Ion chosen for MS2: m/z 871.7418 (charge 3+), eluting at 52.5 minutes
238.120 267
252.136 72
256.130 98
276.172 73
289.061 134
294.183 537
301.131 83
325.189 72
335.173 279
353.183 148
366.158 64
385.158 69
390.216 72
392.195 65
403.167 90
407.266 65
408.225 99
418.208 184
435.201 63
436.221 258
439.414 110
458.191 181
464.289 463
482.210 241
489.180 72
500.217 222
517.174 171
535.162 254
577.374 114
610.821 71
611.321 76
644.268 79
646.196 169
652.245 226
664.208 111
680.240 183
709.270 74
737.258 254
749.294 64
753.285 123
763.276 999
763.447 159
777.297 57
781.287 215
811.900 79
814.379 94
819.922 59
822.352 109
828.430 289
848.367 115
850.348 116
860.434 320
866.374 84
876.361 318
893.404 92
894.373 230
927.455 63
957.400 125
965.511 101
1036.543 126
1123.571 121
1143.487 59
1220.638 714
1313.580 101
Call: VEC[Trioxidation]HYTLPPGTM[Oxidation]PSASDWIGIFK 0.65; or VEC[Trioxidation]HYTLPP[Oxidation]GTMPSASDWIGIFK 0.20; or anything else 0.15
The peaks do not settle the modification site.
Organism: Homo sapiens
Marked peaks, taking the likeliest candidate: 238.120 -> internal-PGT-H2O; 252.136 -> internal-PPG; 256.130 -> internal-PGT; 276.172 -> y2-H2O; 289.061 -> internal-C[Trioxidation]H; 294.183 -> y2; 301.131 -> internal-HY; 353.183 -> internal-PPGT; 403.167 -> internal-PGTM[Oxidation]; 407.266 -> y3; 458.191 -> internal-PSASD; 464.289 -> y4; 489.180 -> a4; 500.217 -> internal-PPGTM[Oxidation]; 517.174 -> b4; 577.374 -> y5; 610.821 -> y11(2+); 611.321 -> y11(2+)+i; 644.268 -> internal-PSASDW; 652.245 -> a5; 680.240 -> b5; 763.276 -> b6-H2O; 763.447 -> y6; 781.287 -> b6; 811.900 -> y15(2+); 828.430 -> y16-CH4SO(2+); 860.434 -> y16(2+); 866.374 -> a7; 876.361 -> b7-H2O; 894.373 -> b7; 965.511 -> y8; 1036.543 -> y9; 1123.571 -> y10; 1220.638 -> y11

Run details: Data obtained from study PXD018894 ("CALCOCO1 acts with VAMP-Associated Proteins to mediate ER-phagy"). The sample is from Homo sapiens. Sample details: strain: Flp-In T-REx HEK293; material: cell lysate; genotype: stable expression of EGFP-CALCOCO1; treatment: bait: EGFP-CALCOCO1; extract: GFP immunoprecipitate. Cleavage enzyme: trypsin. Fragmentation: HCD; instrument: Q Exactive.